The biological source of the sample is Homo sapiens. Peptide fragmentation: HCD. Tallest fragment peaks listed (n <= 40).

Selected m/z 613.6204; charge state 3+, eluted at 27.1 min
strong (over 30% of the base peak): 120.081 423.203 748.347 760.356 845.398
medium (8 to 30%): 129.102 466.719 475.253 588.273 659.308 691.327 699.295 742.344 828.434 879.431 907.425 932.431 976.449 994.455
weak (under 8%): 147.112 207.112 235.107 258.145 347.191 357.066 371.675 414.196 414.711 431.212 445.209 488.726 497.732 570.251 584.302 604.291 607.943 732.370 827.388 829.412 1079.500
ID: TRSQDATFSPGSEQAEK - 99%
Error: -2.6 ppm | Share of listed intensity explained: 93% | Bond coverage: 11 of 16 | Neutral mass: 1837.839 Da | Residues whose order the peaks leave open: T1-D5, A15-E16
Ion assignments: [(147.112, "y1"), (347.191, "y3"), (475.253, "y4"), (604.291, "y5"), (691.327, "y6"), (748.347, "y7"), (845.398, "y8"), (423.203, "y8(2+)"), (932.431, "y9"), (466.719, "y9(2+)"), (1079.500, "y10"), (588.273, "b5"), (659.308, "b6"), (760.356, "b7"), (907.425, "b8"), (994.455, "b9"), (497.732, "b9(2+)"), (129.102, "y1-H2O"), (258.145, "y2-H2O"), (827.388, "y8-H2O"), (414.196, "y8-H2O(2+)"), (742.344, "b7-H2O"), (371.675, "b7-H2O(2+)"), (445.209, "b8-H2O(2+)"), (976.449, "b9-H2O"), (488.726, "b9-H2O(2+)"), (879.431, "a8"), (607.943, "p-NH3(3+)"), (207.112, "int FS-CO"), (235.107, "int FS"), (570.251, "int PGSEQA"), (120.081, "imm(F)")]